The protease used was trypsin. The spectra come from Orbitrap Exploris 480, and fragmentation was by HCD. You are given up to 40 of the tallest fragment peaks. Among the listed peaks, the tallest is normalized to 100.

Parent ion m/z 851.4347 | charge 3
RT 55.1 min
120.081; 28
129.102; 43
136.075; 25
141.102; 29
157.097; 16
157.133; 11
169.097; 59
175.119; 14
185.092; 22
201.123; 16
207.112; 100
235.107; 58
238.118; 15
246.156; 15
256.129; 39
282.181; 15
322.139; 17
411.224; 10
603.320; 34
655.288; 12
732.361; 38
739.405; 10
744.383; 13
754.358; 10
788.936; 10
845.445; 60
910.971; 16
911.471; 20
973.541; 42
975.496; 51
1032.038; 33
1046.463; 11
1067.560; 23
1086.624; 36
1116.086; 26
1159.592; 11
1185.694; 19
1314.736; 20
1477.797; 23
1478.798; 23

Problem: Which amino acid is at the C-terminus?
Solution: Arginine (R).

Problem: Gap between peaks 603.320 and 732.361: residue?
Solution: The two peaks differ by 129.041; this matches glutamate (E), residue mass 129.043.

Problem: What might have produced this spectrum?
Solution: SFSPAIEEDVYEVLKLEGSVNAR
Match confidence: 0.99

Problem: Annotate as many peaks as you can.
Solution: 175.119 -> y1; 246.156 -> y2; 845.445 -> y8; 973.541 -> y9; 1086.624 -> y10; 1185.694 -> y11; 1314.736 -> y12; 1477.797 -> y13; 739.405 -> y13^2+; 788.936 -> y14^2+; 1032.038 -> y18^2+; 1067.560 -> y19^2+; 1116.086 -> y20^2+; 1159.592 -> y21^2+; 235.107 -> b2; 322.139 -> b3; 603.320 -> b6; 732.361 -> b7; 910.971 -> b16^2+; 975.496 -> b17^2+; 207.112 -> a2; 141.102 -> int. PA-CO; 157.097 -> int. SP-CO; 169.097 -> int. PA; 185.092 -> int. SP; 238.118 -> int. SPA-H2O; 256.129 -> int. SPA; 282.181 -> int. PAI; 411.224 -> int. PAIE; 655.288 -> int. PAIEED; 120.081 -> imm. F; 136.075 -> imm. Y; 911.471 -> b16^2+ isotope; 1478.798 -> y13 isotope

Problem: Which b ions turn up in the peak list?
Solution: b2, b3, b6, b7, b16 and b17.

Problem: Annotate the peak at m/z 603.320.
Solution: That's b6 at m/z 603.320, in other words the first 6 residues (SFSPAI), charge 1+.

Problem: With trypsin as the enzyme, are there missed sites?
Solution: The enzyme failed to cut after K15, giving a count of 1.